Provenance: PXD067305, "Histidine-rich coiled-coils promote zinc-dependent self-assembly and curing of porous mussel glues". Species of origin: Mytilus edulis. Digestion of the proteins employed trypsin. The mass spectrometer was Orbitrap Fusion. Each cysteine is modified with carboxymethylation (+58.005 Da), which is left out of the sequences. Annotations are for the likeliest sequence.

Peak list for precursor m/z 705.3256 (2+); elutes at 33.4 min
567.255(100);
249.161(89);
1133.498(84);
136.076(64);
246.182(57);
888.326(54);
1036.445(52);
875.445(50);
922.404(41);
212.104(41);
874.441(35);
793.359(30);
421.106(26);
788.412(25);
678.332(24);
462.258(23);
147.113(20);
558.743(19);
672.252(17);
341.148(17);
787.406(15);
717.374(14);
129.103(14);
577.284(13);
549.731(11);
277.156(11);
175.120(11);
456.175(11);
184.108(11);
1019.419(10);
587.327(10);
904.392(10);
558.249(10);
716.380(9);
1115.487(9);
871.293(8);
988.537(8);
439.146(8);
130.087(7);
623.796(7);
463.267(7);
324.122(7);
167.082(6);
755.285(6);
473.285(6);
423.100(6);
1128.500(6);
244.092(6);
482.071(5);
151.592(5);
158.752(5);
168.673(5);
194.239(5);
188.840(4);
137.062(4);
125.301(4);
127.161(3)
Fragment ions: y10++ at 567.255, a2 at 249.161, y10 at 1133.498, imm(Y) at 136.076, y2 at 246.182, y9 at 1036.445, y8 at 922.404, internal PN at 212.104, y7 at 793.359, y6 at 678.332, y4 at 462.258, y1 at 147.113, y10-NH3++ at 558.743, internal PNEDTD at 672.252, internal PNE at 341.148, y1-H2O at 129.103, y5 at 577.284, b2 at 277.156, internal PNED at 456.175, internal PN-CO at 184.108, y9-NH3 at 1019.419, y8-H2O at 904.392, y10-H2O++ at 558.249, y10-H2O at 1115.487, y1-NH3 at 130.087, y11++ at 623.796, internal NE at 244.092
Suggested sequence: YLPNEDTDTDVK
Confidence: 99%
Mods: none | Calculated monoisotopic mass: 1408.6358 Da | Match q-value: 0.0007 | Neutral mass: 1408.637 Da | Order not fixed by the main ion series: T9-D10